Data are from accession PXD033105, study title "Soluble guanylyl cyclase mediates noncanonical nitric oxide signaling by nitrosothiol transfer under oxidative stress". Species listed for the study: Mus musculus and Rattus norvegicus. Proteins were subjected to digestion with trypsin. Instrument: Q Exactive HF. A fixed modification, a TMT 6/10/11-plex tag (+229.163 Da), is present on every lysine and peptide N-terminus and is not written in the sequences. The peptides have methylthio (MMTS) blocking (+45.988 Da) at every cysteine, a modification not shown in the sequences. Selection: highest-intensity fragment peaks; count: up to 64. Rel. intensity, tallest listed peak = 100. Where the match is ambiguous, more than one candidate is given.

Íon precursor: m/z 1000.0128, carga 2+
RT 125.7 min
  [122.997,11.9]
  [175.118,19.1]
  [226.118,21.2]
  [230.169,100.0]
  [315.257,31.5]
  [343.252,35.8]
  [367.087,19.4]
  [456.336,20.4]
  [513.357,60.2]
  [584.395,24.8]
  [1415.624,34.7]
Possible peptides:
1) LLGAPQEADASEEGVQR: very likely
PTMs: only the fixed ones; Theoretical neutral mass: 1998.0221 Da; Share of listed intensity explained: 92%; Bonds covered: 5 of 16; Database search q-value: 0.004; Species: Rattus norvegicus
Peak assignments: 175.118 (y1), 226.118 (int(PQ)), 230.169 (whole tag), 315.257 (a1), 343.252 (b1), 456.336 (b2), 513.357 (b3), 584.395 (b4), 1415.624 (y13)